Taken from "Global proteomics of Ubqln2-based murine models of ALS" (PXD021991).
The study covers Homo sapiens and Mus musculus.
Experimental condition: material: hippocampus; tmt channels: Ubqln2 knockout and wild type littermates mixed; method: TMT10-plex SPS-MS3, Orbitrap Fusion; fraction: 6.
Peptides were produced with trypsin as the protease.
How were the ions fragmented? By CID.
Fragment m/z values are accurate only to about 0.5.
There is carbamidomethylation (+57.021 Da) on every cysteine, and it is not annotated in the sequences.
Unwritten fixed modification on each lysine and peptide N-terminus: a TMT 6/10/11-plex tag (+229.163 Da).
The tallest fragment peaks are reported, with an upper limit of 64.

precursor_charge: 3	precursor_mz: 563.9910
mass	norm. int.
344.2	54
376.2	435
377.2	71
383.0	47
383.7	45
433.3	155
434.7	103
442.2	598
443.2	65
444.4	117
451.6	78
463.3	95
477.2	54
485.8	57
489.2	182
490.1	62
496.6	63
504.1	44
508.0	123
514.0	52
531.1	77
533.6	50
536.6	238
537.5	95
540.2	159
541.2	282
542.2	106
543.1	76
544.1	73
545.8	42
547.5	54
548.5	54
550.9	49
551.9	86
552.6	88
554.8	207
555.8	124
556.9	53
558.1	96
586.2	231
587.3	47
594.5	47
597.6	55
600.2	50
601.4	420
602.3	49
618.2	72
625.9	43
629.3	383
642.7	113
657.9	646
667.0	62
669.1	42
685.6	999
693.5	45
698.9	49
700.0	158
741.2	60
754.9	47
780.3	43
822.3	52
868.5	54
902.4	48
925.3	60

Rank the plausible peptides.
NPEGQLGFELK (99%)

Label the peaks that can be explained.
376.2 = y1; 489.2 = y2; 344.2 = b1; 868.5 = b6; 434.7 = b6 2+; 463.3 = b7 2+; 536.6 = b8 2+; 601.4 = b9 2+; 657.9 = b10 2+; 551.9 = y8-H2O 2+; 558.1 = parent-H2O 3+; 377.2 = y1 isotope; 490.1 = y2 isotope